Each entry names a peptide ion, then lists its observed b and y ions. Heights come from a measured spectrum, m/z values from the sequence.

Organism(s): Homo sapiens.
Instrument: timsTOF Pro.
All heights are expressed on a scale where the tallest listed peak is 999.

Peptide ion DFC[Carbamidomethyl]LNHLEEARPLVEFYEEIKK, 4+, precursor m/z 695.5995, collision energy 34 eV
```
263.103,382 = b2;
323.692,999 = y5^2+;
423.133,347 = b3;
615.266,282 = b10^2+;
646.377,347 = y5;
787.319,247 = b6;
798.385,635 = b13^2+;
809.440,317 = y6;
847.920,640 = b14^2+;
900.403,270 = b7;
912.441,441 = b15^2+;
985.975,717 = b16^2+;
997.036,928 = y16^2+;
1067.507,588 = b17^2+;
1085.551,264 = y8;
1132.028,558 = b18^2+;
1229.526,147 = b10;
1482.679,388 = b12
```

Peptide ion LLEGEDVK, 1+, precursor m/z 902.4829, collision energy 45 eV
```
246.181,235 = y2;
361.208,610 = y3;
490.251,610 = y4;
542.282,676 = b5;
547.272,999 = y5;
657.309,808 = b6;
676.315,661 = y6
```

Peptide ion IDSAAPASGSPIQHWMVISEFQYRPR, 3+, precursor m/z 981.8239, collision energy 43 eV
```
316.150,598 = b3;
387.187,417 = b4;
458.225,936 = b5;
555.277,385 = b6;
598.315,897 = y9^2+;
713.346,503 = b8;
719.395,983 = y5;
806.409,763 = y12^2+;
866.463,385 = y6;
874.925,480 = b17^2+;
931.467,708 = b18^2+;
938.967,559 = y14^2+;
995.506,165 = y7;
1044.036,967 = y16^2+;
1116.063,645 = y18^2+;
1159.579,409 = y19^2+;
1195.097,653 = y20^2+;
1195.595,205 = b13;
1195.622,417 = y9;
1243.624,472 = y21^2+;
1279.142,739 = y22^2+;
1358.177,999 = y24^2+
```

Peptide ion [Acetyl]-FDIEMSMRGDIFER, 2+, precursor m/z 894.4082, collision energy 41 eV
```
304.162,999 = y2;
451.230,402 = y3;
547.240,985 = b4;
564.314,430 = y4;
679.341,69 = y5;
736.362,652 = y6;
892.464,62 = y7;
896.353,645 = b7;
1052.454,347 = b8;
1110.536,430 = y9;
1241.577,659 = y10
```